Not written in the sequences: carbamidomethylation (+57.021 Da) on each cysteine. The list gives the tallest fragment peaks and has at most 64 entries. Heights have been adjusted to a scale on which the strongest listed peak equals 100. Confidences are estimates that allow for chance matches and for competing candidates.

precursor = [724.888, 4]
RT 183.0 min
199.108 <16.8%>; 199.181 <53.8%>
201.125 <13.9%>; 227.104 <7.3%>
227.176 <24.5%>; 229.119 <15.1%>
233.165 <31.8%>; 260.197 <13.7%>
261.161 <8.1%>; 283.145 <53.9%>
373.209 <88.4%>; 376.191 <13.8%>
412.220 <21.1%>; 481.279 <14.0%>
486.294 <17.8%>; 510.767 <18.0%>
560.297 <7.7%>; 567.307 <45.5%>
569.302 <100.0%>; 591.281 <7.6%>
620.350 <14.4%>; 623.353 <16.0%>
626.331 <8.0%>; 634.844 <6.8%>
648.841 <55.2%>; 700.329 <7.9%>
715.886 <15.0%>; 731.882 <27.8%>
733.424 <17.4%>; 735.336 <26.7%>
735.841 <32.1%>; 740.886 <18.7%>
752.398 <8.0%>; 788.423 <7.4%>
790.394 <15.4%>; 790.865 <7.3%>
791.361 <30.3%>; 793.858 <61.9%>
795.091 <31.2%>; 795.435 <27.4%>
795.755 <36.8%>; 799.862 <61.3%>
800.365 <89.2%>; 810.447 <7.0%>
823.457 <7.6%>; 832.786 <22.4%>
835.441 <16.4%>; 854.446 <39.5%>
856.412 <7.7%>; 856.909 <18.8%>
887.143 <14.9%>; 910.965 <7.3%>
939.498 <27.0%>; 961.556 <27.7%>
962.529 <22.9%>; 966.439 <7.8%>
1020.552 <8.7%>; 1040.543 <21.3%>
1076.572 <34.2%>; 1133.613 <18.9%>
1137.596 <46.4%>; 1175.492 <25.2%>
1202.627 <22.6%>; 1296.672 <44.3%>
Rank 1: TLSHRNPDVLYPSLNIGSFDLAIPEK (90%)
Mods: none
Intensity explained: 28%
Backbone bonds with an ion: 9 of 25
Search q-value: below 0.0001
Protein match: Alpha-1,3/1,6-mannosyltransferase ALG2 (Alg2, Q9DBE8)
Protein's organism: Mus musculus
Peaks accounted for:
* 373.209 = y_3
* 648.841 = b_11²⁺
* 567.307 = b_10²⁺
* 1296.672 = b_11
* 854.446 = b_15²⁺
* 1076.572 = y_10
* 731.882 = b_13-H2O²⁺
* 939.498 = b_17²⁺
* 412.220 = int PSLN
* 1133.613 = b_10
* 740.886 = b_13²⁺
* 510.767 = b_9²⁺
* 486.294 = y_4
* 788.423 = b_7-H2O

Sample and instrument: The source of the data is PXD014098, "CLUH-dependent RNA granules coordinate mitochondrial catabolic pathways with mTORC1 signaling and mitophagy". organism=Mus musculus. The sample: material: primary hepatocytes; genotype: liver-specific Cluh knockout. The protease here was trypsin. Tandem mass spectra were obtained on Q Exactive by means of HCD fragmentation.